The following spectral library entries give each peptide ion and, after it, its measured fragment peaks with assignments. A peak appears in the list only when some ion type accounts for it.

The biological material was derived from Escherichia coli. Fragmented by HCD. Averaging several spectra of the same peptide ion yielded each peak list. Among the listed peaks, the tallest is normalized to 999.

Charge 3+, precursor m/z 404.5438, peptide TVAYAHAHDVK
84.0814; 132 "Imm-K-NH3",
110.0716; 204 "Imm-H",
129.1023; 245 "y1-H2O",
130.0863; 120 "y1-NH3",
136.0757; 186 "Imm-Y",
147.1128; 256 "y1",
173.1284; 999 "a2",
181.1081; 24 "y3++",
201.1233; 125 "b2",
228.1706; 21 "y2-H2O",
246.1811; 274 "y2",
253.0927; 23 "int(HD)",
324.1296; 31 "int(AHD)",
361.2076; 22 "y3",
461.1885; 45 "int(HAHD)",
498.2677; 34 "y4",
569.3035; 68 "y5",
706.3619; 44 "y6",
777.3990; 56 "y7"
Probability: 0.99